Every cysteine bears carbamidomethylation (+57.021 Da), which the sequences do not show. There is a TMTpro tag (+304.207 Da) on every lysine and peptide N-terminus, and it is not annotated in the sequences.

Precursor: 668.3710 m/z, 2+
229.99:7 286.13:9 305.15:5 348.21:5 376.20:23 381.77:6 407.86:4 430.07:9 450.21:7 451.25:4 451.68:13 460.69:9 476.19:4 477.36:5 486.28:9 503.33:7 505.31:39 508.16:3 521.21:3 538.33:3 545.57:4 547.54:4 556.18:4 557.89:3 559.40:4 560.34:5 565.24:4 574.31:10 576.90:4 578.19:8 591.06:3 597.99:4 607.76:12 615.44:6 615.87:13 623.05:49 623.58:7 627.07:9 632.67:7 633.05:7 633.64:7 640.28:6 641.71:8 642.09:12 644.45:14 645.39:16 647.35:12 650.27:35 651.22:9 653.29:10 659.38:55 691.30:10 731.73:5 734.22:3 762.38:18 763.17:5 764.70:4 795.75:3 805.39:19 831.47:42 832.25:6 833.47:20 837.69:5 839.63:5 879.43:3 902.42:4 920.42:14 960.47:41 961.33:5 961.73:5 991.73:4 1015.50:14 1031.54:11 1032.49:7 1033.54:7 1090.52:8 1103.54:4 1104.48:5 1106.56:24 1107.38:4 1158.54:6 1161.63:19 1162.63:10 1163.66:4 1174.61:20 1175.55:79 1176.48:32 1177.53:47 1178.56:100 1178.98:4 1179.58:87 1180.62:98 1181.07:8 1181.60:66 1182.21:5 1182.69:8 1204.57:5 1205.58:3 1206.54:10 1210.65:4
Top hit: AEWAASLGAR
Chance of being right: 0.99
Modifications: only the fixed ones; Chemical formula: C53[13C]7H95N15[15N]2O17; Theoretical neutral mass: 1334.7267 Da; Backbone bonds with an ion: 8 of 9; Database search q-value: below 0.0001; Organism: Streptomyces formicae; Observed mass: 1334.727 Da
Labelled peaks: {"y5": 503.33, "y6": 574.31, "y7": 645.39, "y8": 831.47, "y9": 960.47, "b1": 376.20, "b2": 505.31, "b3": 691.30, "b4": 762.38, "b5": 833.47, "b6": 920.42, "b8": 1090.52, "b9": 1161.63, "y3-NH3": 286.13, "y5-NH3": 486.28, "b6-H2O": 902.42, "b7-H2O": 1015.50, "a1": 348.21, "a2": 477.36, "parent-H2O(2+)": 659.38, "y9 13C": 961.33, "b9 13C": 1162.63}

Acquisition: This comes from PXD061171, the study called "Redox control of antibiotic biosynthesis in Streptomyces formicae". The material is from Streptomyces formicae. The study examines how the formicamycin biosynthetic gene cluster in Streptomyces formicae is regulated by its pathway-specific regulators, including the redox-sensitive MarR-family repressor ForJ. Whole-cell proteomics compared wild type with a forJ deletion mutant grown on solid medium, using TMT16plex multiplexing with high-pH reversed-phase fractionation. Sample details: material: whole-cell biomass; medium: SFM agar; time: 5 days growth. enzyme=trypsin. Spectra from Orbitrap Eclipse, fragmentation method CID. Fragments were measured at unit resolution, so match them within 0.5 m/z.